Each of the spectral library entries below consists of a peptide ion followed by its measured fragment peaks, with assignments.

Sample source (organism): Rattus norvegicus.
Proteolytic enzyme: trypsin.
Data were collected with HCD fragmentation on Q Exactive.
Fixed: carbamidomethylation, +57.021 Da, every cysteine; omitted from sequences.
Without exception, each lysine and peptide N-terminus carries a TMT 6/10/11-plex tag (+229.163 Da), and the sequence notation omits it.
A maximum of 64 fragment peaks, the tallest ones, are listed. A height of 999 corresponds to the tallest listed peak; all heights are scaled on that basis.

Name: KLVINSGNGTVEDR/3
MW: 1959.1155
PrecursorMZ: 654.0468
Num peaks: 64
110.072 55
158.093 138 y1-NH3
175.119 733 y1
186.153 48
230.170 999 intact tag
280.221 153
290.146 310 y2
294.217 244 b1++
336.762 349
349.244 58
350.760 567 b2++
361.211 92
376.275 232
377.239 148
378.242 166
386.297 405
400.293 852 b3++
400.323 116
400.356 63
400.363 118
400.390 93
400.414 80
400.436 47
433.299 49
456.836 244 b4++
474.291 103
505.298 109
506.302 146
513.857 288 b5++
530.351 150
557.376 120 b6++
585.885 99 b7++
606.346 99
607.346 186
627.404 316
628.406 712
631.885 55
642.907 140 b8++
644.891 99
648.369 208 p-NH3+++
671.417 180 b9++
676.326 49 y6
677.381 49
678.385 245
679.389 275
699.438 124
707.945 61
712.938 111 b10-H2O++
721.936 199 b10++
799.581 57 b3
833.475 111
835.992 48 b12++
901.503 127
902.003 268
903.509 292
929.549 60
934.421 141 y9
1048.465 271 y10
1148.659 130
1149.661 246
1151.662 151
1152.664 226
1161.547 209 y11
1373.706 98 y13
How sure: 99%

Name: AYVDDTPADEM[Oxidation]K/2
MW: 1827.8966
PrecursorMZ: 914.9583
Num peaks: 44
100.409 25
120.185 29
122.239 29
145.077 32
160.820 37
164.865 42
173.149 62
178.224 999
178.234 526
227.214 42
230.170 755 intact tag
243.674 40
257.531 51
273.212 277 a1
294.237 51
301.207 461 b1
301.245 48
376.276 234 y1
436.275 173 a2
459.312 210 y2-CH4SO
464.271 464 b2
535.344 75 a3
563.339 95 b3
588.352 314 y3-CH4SO
678.366 329 b4
703.380 67 y4-CH4SO
717.350 60
790.377 56
793.392 751 b5
816.513 80
818.520 77
866.450 52 a6
871.469 403 y6-CH4SO
882.956 650 p-CH4SO++
894.439 94 b6
928.494 88
943.194 52
972.517 169 y7-CH4SO
1087.543 55 y8-CH4SO
1177.560 82 b9
1301.661 74
1592.770 75
1610.784 70
1675.607 45
How sure: 99%

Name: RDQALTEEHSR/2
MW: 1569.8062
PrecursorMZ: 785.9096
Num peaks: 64
110.071 234 Imm-H
112.087 46 Imm-R-NH3
157.108 30 y1-H2O
158.092 36 y1-NH3
175.119 281 y1
225.098 36 internal HS
230.170 70 intact tag
262.151 75 y2
267.108 32 internal EH
344.249 162
382.183 65 y3-NH3
386.271 119 b1
399.210 265 y3
403.298 31
404.281 42
429.313 29
484.271 72 b2-NH3
501.298 141 b2
522.288 41 b7++
528.252 152 y4
572.811 36
586.809 117 b8++
612.329 25 b3-NH3
629.356 28 b3
641.341 63
655.336 86 b9++
683.367 47 b4-NH3
689.850 29 b10-H2O++
698.853 71 b10++
699.839 34
700.394 24 b4
707.352 48
707.857 70
746.888 55
755.384 34
755.893 185
758.342 32 y6
763.897 83
764.899 96
768.392 112
776.905 242 p-H2O++
777.397 999 p-NH3++
796.451 39 b5-NH3
813.478 29 b5
871.427 36 y7
942.463 43 y8
1015.572 64 a7
1026.545 46 b7-NH3
1043.567 121 b7
1052.511 30 y9-H2O
1053.497 48 y9-NH3
1070.521 163 y9
1144.615 115 a8
1155.584 67 b8-NH3
1168.524 34 y10-NH3
1172.610 192 b8
1185.549 157 y10
1309.669 30 b9
1368.707 43
1378.685 27 b10-H2O
1396.674 65
1399.668 40
1413.716 37
1414.710 63
How sure: 99%